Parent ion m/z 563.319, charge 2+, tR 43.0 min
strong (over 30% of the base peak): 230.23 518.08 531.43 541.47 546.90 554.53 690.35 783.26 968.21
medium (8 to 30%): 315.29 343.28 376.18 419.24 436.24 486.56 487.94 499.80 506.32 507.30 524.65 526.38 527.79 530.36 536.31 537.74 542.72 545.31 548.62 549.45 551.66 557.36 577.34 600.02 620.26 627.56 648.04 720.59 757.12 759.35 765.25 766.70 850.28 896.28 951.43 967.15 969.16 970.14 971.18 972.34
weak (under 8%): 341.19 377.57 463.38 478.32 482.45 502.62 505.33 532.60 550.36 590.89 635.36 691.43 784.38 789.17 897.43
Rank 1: [+229.1629]-LYALC[+57.0215]TR
Chance of being right: 0.99
PTMs: a TMT 6/10/11-plex tag on the N-terminus and carbamidomethylation on C5
Formula: C47[13C]4H85N12[15N]O13S
Theoretical neutral mass: 1124.6215 Da
Intensity explained: 30%
Cleavages seen: 6 of 6
Protein match: Metal transporter CNNM4 (CNNM4, Q6P4Q7)
Residues: 147-153
Residues whose order the peaks leave open: none
Matched peaks: a1 at 315.29, b1 at 343.28, y3-17 at 419.24, y3 at 436.24, a2 at 478.32, b2 at 506.32, precursor-18^2 at 554.53, b3 at 577.34, y5 at 620.26, b4 at 690.35, b4+i at 691.43, y6 at 783.26, y6+i at 784.38, b5 at 850.28, b6 at 951.43

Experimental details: The material is from Homo sapiens. Sample conditions: run type: fraction series; material: hiPSC-derived pancreatic endocrine cells and adult pancreatic islets (mixed in TMT pool); extract: basic pH reversed-phase peptide fraction. The peptides come from proteins digested with trypsin. MS instrument: Orbitrap Fusion | fragmentation: CID. The fragment scans are low resolution (about ±0.5 m/z).